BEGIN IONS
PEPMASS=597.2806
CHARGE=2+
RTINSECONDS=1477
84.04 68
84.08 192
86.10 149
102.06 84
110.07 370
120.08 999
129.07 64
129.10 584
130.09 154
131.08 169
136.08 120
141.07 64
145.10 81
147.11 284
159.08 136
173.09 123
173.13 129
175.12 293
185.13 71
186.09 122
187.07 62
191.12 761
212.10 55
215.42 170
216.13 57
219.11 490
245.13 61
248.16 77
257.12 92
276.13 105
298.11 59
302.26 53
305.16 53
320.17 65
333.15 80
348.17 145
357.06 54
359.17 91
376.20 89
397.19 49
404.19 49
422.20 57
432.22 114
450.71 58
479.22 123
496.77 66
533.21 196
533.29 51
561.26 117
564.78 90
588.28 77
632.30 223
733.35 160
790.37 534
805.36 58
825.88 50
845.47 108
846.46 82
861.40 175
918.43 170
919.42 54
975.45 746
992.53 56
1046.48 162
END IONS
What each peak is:
mz,ion
175.12,y1
432.22,y3
561.26,y4
632.30,y5
733.35,y6
790.37,y7
861.40,y8
918.43,y9
975.45,y10
1046.48,y11
219.11,b2
276.13,b3
333.15,b4
404.19,b5
422.20,y8-18(2+)
450.71,y9-18(2+)
479.22,y10-18(2+)
191.12,a2
305.16,a4
376.20,a5
588.28,parent-18(2+)
129.07,internal AG
131.08,internal GT-28
141.07,internal GT-18
145.10,internal TA-28
159.08,internal GT
173.09,internal TA
186.09,internal AGG
257.12,internal AGGA
84.04,immonium E-18
102.06,immonium E
120.08,immonium F
Assignment: FAGGAGTAEQER
Reliability: 99%
Modifications: none; Mass error: -0.5 ppm; Matched intensity: 63%; Bond coverage: 10 of 11; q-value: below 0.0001; Protein match: Plastid lipid-associated protein/fibrillin conserved domain-containing protein (Esi_0035_0130, D7FYX5); Location: 86-97; Organism: Ectocarpus siliculosus; Order not shown by the fragments: Q10-E11

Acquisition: Organism: Ectocarpus siliculosus. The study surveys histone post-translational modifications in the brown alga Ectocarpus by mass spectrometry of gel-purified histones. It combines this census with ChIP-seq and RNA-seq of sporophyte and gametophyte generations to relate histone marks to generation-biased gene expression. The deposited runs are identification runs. Recorded for this sample: strain: Ec32; material: histones from isolated nuclei; extract: acid-extracted histones, SDS-PAGE gel band, protease digest. Proteolytic enzyme: trypsin. Instrument: Q Exactive HF-X; fragmentation: HCD.